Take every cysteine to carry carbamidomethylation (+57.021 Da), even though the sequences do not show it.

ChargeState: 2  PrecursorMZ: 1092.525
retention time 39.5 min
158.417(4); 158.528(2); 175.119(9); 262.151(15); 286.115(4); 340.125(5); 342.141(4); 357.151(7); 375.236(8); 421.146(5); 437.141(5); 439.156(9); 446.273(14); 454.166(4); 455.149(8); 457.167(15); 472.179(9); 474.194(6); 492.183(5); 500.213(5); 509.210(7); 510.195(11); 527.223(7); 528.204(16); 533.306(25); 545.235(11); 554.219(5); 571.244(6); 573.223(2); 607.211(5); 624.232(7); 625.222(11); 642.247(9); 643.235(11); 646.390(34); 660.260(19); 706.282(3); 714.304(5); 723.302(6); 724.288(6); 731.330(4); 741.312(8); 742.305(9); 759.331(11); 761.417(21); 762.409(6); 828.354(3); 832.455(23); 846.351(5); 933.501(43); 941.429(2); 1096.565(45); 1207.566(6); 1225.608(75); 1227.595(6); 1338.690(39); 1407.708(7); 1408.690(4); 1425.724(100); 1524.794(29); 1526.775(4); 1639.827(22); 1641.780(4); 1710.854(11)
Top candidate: STGGGNADVSIEYTADLSALSR
Confidence: 0.99
Mods: none
Formula: C90H146N26O37
Theoretical neutral mass: 2183.0342 Da
Explained intensity: 79%
Bond coverage: 16 of 21
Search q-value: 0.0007
From protein: Paramyosin (A0A2P0XJ16)
Protein positions: 16-37
Neutral mass: 2183.035 Da
Order taken from the database: S1-N6
Peak assignments: 175.12 [y1+] | 262.15 [y2+] | 286.12 [int(GGGN)] | 342.14 [b5-H2O+] | 375.24 [y3+] | 446.27 [y4+] | 457.17 [b6-NH3+] | 474.19 [b6+] | 527.22 [b7-H2O+] | 528.20 [b7-NH3+] | 533.31 [y5+] | 545.24 [b7+] | 642.25 [b8-H2O+] | 643.24 [b8-NH3+] | 646.39 [y6+] | 660.26 [b8+] | 731.33 [a9+] | 741.31 [b9-H2O+] | 742.31 [b9-NH3+] | 759.33 [b9+] | 761.42 [y7+] | 828.35 [b10-H2O+] | 832.46 [y8+] | 933.50 [y9+] | 941.43 [b11-H2O+] | 1096.57 [y10+] | 1225.61 [y11+] | 1338.69 [y12+] | 1407.71 [y13-H2O+] | 1408.69 [y13-NH3+] | 1425.72 [y13+] | 1524.79 [y14+] | 1639.83 [y15+] | 1710.85 [y16+]

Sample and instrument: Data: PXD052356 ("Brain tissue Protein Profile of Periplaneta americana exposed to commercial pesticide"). The biological source of the sample is Periplaneta americana. Brain lysate in urea/thiourea buffer, TCEP/DTT reduction, trypsin digestion, desalting; EASY-nLC 1200 with PepMap C18 50 cm column, 60 min gradient; Q Exactive Plus Orbitrap, m/z 350-2000. Digestion enzyme: trypsin. Ions fragmented via HCD.